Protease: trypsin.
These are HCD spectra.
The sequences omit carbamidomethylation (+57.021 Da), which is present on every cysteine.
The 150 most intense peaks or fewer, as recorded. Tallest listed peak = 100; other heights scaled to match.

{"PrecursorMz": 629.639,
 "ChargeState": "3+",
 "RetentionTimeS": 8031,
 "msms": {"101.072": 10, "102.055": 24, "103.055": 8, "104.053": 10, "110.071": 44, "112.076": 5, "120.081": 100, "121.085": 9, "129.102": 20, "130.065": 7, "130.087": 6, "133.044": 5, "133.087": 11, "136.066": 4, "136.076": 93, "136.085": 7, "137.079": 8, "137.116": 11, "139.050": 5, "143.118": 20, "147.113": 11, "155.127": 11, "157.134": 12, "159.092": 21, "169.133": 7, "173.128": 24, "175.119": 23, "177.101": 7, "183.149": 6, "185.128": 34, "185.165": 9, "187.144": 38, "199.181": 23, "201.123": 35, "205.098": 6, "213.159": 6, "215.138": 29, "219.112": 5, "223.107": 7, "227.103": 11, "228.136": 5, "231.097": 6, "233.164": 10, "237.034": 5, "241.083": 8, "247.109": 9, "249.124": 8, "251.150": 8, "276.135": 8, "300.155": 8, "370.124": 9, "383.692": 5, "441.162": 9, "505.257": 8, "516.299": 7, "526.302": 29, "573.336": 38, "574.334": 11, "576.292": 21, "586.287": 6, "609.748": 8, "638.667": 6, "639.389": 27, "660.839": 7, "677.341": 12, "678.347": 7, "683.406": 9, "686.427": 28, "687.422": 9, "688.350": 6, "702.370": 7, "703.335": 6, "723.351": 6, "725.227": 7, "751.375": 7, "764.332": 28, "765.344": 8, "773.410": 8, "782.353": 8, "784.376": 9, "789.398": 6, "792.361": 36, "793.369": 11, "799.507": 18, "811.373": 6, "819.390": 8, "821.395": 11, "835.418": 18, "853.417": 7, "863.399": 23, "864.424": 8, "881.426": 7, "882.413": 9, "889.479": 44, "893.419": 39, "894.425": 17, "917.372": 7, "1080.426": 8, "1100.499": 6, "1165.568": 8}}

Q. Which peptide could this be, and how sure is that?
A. HIEWESVLTN[Deamidated]TAGCLR
How sure: 0.99
Next best: n/a

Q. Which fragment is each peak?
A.
y1 175.119
y4 505.257
y5 576.292
y6 677.341
y7 792.361
y8 893.419
b2 251.150
b6 782.353
b7 881.426
b6-H2O 764.332
b7-H2O 863.399
a7 853.417
imm. E 102.055
imm. H 110.071
imm. C(cam) 133.044
imm. W 159.092
y6 isotope 678.347
y7 isotope 793.369
y8 isotope 894.425